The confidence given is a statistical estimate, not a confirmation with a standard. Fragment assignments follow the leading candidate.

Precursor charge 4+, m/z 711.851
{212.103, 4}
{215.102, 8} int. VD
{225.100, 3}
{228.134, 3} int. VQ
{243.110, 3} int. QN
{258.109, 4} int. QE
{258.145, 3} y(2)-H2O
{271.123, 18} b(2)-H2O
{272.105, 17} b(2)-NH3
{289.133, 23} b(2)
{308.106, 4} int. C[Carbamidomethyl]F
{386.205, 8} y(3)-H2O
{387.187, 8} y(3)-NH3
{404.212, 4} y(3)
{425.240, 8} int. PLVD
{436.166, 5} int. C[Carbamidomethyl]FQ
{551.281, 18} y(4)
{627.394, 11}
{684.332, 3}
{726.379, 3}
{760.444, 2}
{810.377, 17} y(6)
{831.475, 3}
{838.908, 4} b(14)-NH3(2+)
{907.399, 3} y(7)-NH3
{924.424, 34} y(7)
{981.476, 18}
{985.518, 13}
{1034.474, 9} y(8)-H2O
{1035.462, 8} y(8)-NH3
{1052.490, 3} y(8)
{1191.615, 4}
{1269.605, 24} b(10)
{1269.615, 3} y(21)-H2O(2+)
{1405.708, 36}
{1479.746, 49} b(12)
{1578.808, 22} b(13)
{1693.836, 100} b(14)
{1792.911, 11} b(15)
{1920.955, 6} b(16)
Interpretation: C[Carbamidomethyl]KPVNTFVH[Carbamidomethyl]EPLVDVQNVC[Carbamidomethyl]FQEK
Conf.: speculative
Other contenders: C[Carbamidomethyl]KPVNTFVHE[Carbamidomethyl]PLVDVQNVC[Carbamidomethyl]FQEK (speculative); [Carbamidomethyl]-C[Carbamidomethyl]KPVNTFVHEPLVDVQNVC[Carbamidomethyl]FQEK (speculative)
Precursor neutral mass: 2843.375 Da

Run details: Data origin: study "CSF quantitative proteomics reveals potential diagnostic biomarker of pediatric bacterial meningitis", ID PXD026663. Sample origin: Homo sapiens. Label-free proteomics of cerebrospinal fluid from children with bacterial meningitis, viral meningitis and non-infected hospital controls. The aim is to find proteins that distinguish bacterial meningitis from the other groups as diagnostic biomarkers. CSF 50 ul, RapigestSF denaturation, DTT reduction, IAM alkylation, overnight trypsin digestion, desalting; nanoLC (EASY-nLC 1000) Q Exactive Plus, 120 min gradient, DDA HCD. The sample: material: cerebrospinal fluid. Cleaved with trypsin. Fragment m/z values are singly charged equivalents where a charge could be assigned, and as recorded otherwise.